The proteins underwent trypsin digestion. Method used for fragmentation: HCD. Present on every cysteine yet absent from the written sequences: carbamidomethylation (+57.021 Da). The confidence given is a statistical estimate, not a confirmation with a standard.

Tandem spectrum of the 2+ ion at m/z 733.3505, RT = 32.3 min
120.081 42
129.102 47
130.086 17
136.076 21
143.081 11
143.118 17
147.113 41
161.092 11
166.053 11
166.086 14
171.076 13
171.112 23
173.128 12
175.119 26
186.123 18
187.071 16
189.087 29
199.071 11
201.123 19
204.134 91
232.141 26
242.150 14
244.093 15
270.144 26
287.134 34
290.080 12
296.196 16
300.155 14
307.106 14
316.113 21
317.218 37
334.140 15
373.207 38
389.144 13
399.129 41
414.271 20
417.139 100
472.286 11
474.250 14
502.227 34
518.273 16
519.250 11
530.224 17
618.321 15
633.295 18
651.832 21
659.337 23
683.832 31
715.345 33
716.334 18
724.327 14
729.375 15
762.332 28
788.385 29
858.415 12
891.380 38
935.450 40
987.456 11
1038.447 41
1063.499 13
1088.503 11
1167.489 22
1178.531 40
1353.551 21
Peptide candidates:
1. STVDQFEANTPEK (prob. 0.90)
Formula: C62H96N16O25 | Error: +9.0 ppm | Matched intensity: 30% | Bond coverage: 9 of 12 | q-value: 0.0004 | Measured neutral mass: 1464.686 Da | Order taken from the database: S1-T2, A8-N9, P11-E12
Labelled peaks:
mz,ion
129.102,y1-18
120.081,imm(F)
147.113,y1
935.450,y8
1178.531,y10
373.207,y3
287.134,int. ANT
788.385,y7
189.087,b2
270.144,b3-18
659.337,y6
130.086,y1-17
474.250,y4
724.327,parent-18^2
1063.499,y9
171.076,b2-18
161.092,a2